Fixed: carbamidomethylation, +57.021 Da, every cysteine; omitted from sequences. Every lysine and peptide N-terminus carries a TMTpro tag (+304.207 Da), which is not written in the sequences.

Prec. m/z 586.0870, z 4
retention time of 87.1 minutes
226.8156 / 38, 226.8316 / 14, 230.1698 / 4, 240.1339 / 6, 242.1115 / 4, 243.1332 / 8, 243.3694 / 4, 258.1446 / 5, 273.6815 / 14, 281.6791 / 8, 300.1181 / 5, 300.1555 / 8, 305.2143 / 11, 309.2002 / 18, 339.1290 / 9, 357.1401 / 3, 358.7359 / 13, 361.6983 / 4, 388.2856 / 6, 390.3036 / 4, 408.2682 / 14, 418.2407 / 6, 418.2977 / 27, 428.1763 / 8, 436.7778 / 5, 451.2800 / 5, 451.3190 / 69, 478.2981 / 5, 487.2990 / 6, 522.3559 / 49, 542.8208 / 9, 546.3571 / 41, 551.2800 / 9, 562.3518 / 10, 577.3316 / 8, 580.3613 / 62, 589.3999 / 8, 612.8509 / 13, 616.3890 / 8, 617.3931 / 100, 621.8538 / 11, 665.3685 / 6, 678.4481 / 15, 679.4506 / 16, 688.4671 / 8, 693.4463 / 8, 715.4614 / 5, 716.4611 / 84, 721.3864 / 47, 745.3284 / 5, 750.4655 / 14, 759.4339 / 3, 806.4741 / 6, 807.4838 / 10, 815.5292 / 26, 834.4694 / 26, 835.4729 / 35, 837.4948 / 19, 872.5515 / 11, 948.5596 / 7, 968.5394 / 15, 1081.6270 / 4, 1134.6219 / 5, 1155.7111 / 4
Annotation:
  451.3190 y(1)
  580.3613 y(2)
  693.4463 y(3)
  750.4655 y(4)
  837.4948 y(5)
  968.5394 y(6)
  1081.6270 y(7)
  418.2977 b(1)
  546.3571 b(2)
  617.3931 b(3)
  716.4611 b(4)
  815.5292 b(5)
  872.5515 b(6)
  562.3518 y(2)-H2O
  281.6791 y(2)-H2O++
  390.3036 a(1)
  589.3999 a(3)
  688.4671 a(4)
  240.1339 int. VGT-H2O
  243.1332 int. IE
  258.1446 int. VGT
  300.1555 int. GIE
  305.2143 intact tag
Likeliest peptide: IQAVVGTESAIMSGIEK
Estimated confidence: 99%
Runners-up: none
Modified residues: only the fixed ones
Error: -1.3 ppm
Protein: Type IV pilus biogenesis protein PilB (pilB, Q6MMW4)
Protein's organism: Bdellovibrio bacteriovorus
Precursor neutral mass: 2340.319 Da
Further peaks fit a co-eluting peptide: DMIGILEGVAK, 3+, precursor 585.35. Ions: y(2) 522.3559, b(2) 551.2800, y(4) 678.4481, b(4) 721.3864, y(5) 807.4838, b(5) 834.4694

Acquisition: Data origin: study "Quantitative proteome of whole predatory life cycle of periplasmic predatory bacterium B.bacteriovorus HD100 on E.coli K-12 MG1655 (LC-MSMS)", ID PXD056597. The biological material was derived from Bdellovibrio bacteriovorus HD100. The sample: strain: HD100 and K-12 MG1655; material: cell pellet; genotype: wild type; medium: Ca/HEPES buffer. The digestion used trypsin. Instrument of acquisition: Orbitrap Fusion Lumos.